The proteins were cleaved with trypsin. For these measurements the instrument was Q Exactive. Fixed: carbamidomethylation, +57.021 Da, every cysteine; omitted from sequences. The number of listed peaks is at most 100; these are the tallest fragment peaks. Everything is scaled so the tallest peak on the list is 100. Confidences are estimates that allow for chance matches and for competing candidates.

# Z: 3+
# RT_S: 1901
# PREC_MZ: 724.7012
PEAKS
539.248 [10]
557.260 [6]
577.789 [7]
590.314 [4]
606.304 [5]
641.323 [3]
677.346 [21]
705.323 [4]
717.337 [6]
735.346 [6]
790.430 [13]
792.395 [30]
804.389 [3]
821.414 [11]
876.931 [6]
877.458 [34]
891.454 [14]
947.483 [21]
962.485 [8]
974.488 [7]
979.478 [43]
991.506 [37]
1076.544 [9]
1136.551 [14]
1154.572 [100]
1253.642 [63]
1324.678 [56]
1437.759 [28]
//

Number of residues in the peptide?
It contains 20 residues.

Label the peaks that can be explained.
590.314 [y5]; 677.346 [y6]; 790.430 [y7]; 877.458 [y8]; 991.506 [y9]; 1154.572 [y10]; 577.789 [y10²⁺]; 1253.642 [y11]; 1324.678 [y12]; 1437.759 [y13]; 821.414 [y15²⁺]; 979.478 [y18²⁺]; 974.488 [y9-NH3]; 1136.551 [y10-H2O]; 876.931 [y16-NH3²⁺]; 947.483 [y18-CH4SO²⁺]

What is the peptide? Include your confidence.
* TISTQGM[Oxidation]LAVYNSLSEEGKK (prob. 99%)